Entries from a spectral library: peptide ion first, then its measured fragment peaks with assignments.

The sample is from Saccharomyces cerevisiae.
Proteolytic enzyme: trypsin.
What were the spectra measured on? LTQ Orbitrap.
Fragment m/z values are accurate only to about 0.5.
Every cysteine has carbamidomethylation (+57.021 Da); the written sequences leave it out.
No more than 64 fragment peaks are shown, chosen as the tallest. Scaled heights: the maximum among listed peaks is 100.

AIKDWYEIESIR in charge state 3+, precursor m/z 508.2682
375.35   100.0 <y3>
617.46   63.7 <y5>
669.88   62.7 <y10^2>
453.91   55.4 <b7^2>
906.37   50.4 <b7>
486.43   49.3
670.55   47.2
309.33   46.7 <y5^2>
661.04   45.0 <y10-18^2>
496.51   35.7
575.02   24.6 <b9^2>
618.51   24.2
490.36   23.7
907.47   22.6 <b7 isotope>
499.05   20.4
777.46   19.3 <b6>
487.37   17.5
746.57   15.5 <y6>
376.39   12.9 <y3 isotope>
437.40   12.0
778.36   12.0 <b6 isotope>
485.80   11.8
499.98   10.8
478.25   10.1
175.11   9.9 <y1>
484.67   9.2 <y11^3>
560.81   8.8
722.40   8.8
389.23   8.7 <b6^2>
288.32   8.3 <y2>
599.49   8.1 <y5-18>
455.44   8.1 <y7^2>
614.46   8.1 <b5>
488.24   7.9
494.27   7.5
747.47   7.3 <y6 isotope>
185.21   5.9 <b2>
439.67   5.7
468.57   5.7
472.35   5.6
1019.70   5.5 <b8>
440.42   5.3
836.29   5.3
469.58   5.3
593.38   5.2
300.38   4.9
157.06   4.8
491.22   4.6
444.80   4.4
482.15   4.3
707.19   4.2
891.55   4.2 <y7-18>
479.10   4.1
793.52   4.1
464.11   4.1
493.20   3.9
594.41   3.9
632.27   3.9
495.17   3.8
373.80   3.8 <y6^2>
364.71   3.7
728.58   3.7
471.51   3.6
390.07   3.5
Assignment confidence: 99%

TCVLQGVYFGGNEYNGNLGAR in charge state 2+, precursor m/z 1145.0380
1531.78   100.0 <y14>
1221.62   74.7 <y12>
1368.71   58.4 <y13>
1532.91   50.5 <y14 isotope>
1687.92   43.0 <y16>
1128.38   40.3
1127.54   30.7
1222.63   25.9 <y12 isotope>
1068.47   25.9 <b9>
1369.84   25.5 <y13 isotope>
701.54   22.2 <y7>
1689.03   21.1 <y16 isotope>
864.51   20.6 <y8>
758.43   19.8 <b7>
1164.68   17.8 <y11 or b11-18>
1107.63   16.9 <y10>
965.28   16.0 <y18^2>
921.40   15.6 <b8>
1126.81   15.1
993.57   13.2 <y9>
587.42   10.9 <y6>
1815.93   10.7 <y17>
1425.78   9.6 <b13>
1588.73   9.5 <b14>
1986.94   9.4 <b18>
903.53   9.3 <b8-18>
1514.80   8.7 <y14-17>
1969.99   8.6 <b18-17>
1050.57   8.5 <b9-18>
740.38   8.4 <b7-18>
1125.67   8.0 <b10>
1630.84   6.9 <y15>
1119.82   6.4
1351.83   5.5 <y13-17>
908.49   5.2 <y17^2>
1988.01   5.2 <b18 isotope>
741.39   5.1
1069.51   5.1 <b9 isotope>
602.52   4.8
1122.25   4.7
1798.81   4.7 <y17-17>
1204.77   4.5
909.11   4.4
1119.01   4.4
1296.67   4.3 <b12>
1589.72   4.2 <b14 isotope>
1165.78   4.2
1816.83   4.1 <y17 isotope>
1702.96   4.1 <b15>
847.66   3.7
904.39   3.7
1351.10   3.5
1873.77   3.5 <b17>
1051.71   3.5
1970.85   3.5 <b18-17 isotope>
630.20   3.4
1670.79   3.4 <y16-17>
922.58   3.4 <b8 isotope>
1703.90   3.3 <b15 isotope>
1514.06   3.3
1515.79   3.3 <y14-17 isotope>
956.59   3.3
684.58   3.2
865.69   3.2 <y8 isotope>
Assignment confidence: 99%

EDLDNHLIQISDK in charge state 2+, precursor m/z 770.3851
761.55   100.0 <precursor-18^2>
648.43   18.2 <y11^2>
752.78   15.3
745.84   9.9
816.53   6.1 <y7>
534.36   5.7 <y9^2>
655.44   5.6
590.43   5.6 <y5>
706.30   5.5 <b6-18>
734.41   4.4
1173.66   3.9 <b10-18>
703.69   3.8
724.17   3.7 <b6>
1191.67   3.7 <b10>
819.26   3.5 <b7-18>
950.46   3.4 <b8>
953.43   3.2 <y8>
932.31   3.2 <b8-18>
462.37   3.0 <y4>
349.19   2.9 <y3>
747.74   2.9
837.38   2.8 <b7>
1060.57   2.7 <b9-18>
1067.76   2.6 <y9>
1078.59   2.3 <b9>
572.46   2.2 <y5-18>
753.62   2.2
881.34   2.0
748.48   2.0
746.61   1.9
642.51   1.9
633.98   1.8
751.36   1.8
1393.81   1.8
702.91   1.7
592.03   1.6
1375.83   1.6
758.42   1.5
1278.58   1.5
567.99   1.5
1174.70   1.4
458.23   1.4
933.37   1.4 <b8-18 isotope>
707.16   1.4 <b6-18 isotope>
639.95   1.3
717.38   1.3
749.59   1.3
573.42   1.3
1182.55   1.3
743.81   1.2
678.33   1.2
608.82   1.1
625.43   1.0
1260.61   1.0
820.36   1.0
Assignment confidence: 99%

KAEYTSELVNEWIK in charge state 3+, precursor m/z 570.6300
782.39   100.0 <b13^2>
505.51   59.6
684.44   51.5
689.45   46.8 <y5>
560.96   33.0
788.46   29.7 <y6>
687.66   28.5
552.54   26.8
511.34   26.6 <b9^2>
809.41   26.6 <b7>
559.20   25.3 <y9^2 or b10-18^2>
455.22   24.4
717.90   24.0
673.73   23.5
922.47   19.6 <b8>
685.46   18.7
797.52   17.6
688.53   16.8
551.57   14.9
773.99   13.9
461.88   13.7 <b8^2>
717.23   13.3
561.76   13.2
549.02   12.3
545.42   12.0
693.84   11.8
661.23   11.7
555.23   11.2
502.38   10.4 <b9-18^2>
732.71   10.4
773.38   10.3 <b13-18^2>
681.80   10.3
498.32   10.2
538.19   10.2
497.26   10.1
682.50   10.0 <y11-18^2>
557.52   9.7
725.89   9.5 <b12^2>
556.44   9.4
446.39   9.3 <y3>
342.10   9.3
675.52   8.9
534.14   8.9
558.57   8.7
546.28   8.3
798.58   8.2
394.89   7.5 <y6^2>
540.39   7.4
480.74   7.3
447.75   7.1
632.81   7.0 <b11^2>
452.80   6.7 <b8-18^2>
451.37   6.5 <y7^2>
516.12   6.4 <y8^2>
664.50   6.4
893.37   6.3
598.16   6.2
553.47   6.0
495.98   5.9
768.47   5.9
1435.47   5.6
547.75   5.4
771.38   5.4 <y6-17>
711.90   5.3
Assignment confidence: 99%

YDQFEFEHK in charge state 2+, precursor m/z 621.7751
474.15   100.0 <y7-18^2>
613.03   54.3 <precursor-18^2>
836.54   38.8 <y6>
604.60   26.0
560.37   20.4 <y4>
689.43   18.2 <y5>
465.20   16.8
540.29   15.7 <y8^2>
482.82   14.8 <y7^2>
947.69   14.6
1096.67   14.0 <b8>
483.51   12.9
837.53   10.2 <y6 isotope>
671.45   9.7 <y5-18>
279.25   7.0 <b2>
474.94   6.3
818.50   6.1 <y6-18>
603.53   5.9
964.49   5.8 <y7>
407.18   5.3 <b3>
572.36   5.2
541.02   5.0
720.15   5.0
266.35   4.9 <y2-18>
395.04   4.7
561.39   4.5 <y4 isotope>
231.10   4.1
284.24   3.8 <y2>
413.26   3.8 <y3>
716.25   3.8
558.09   3.8
656.42   3.7
582.55   3.6
525.52   3.5
798.51   3.5
1097.72   3.4 <b8 isotope>
965.49   3.2 <y7 isotope>
612.21   3.1
831.40   3.1
544.49   3.0
1079.61   3.0
595.25   2.9
742.63   2.9
600.10   2.9
712.64   2.8
665.33   2.7 <b5-18>
653.32   2.7
549.38   2.6
683.53   2.6 <b5>
801.59   2.6
734.80   2.6
554.40   2.6 <b4>
577.47   2.5
573.43   2.5
690.34   2.4 <y5 isotope>
991.60   2.4
929.64   2.4
741.56   2.3
410.27   2.3
1114.62   2.3
259.20   2.3
530.27   2.2
638.33   2.2
248.28   2.2
Assignment confidence: 99%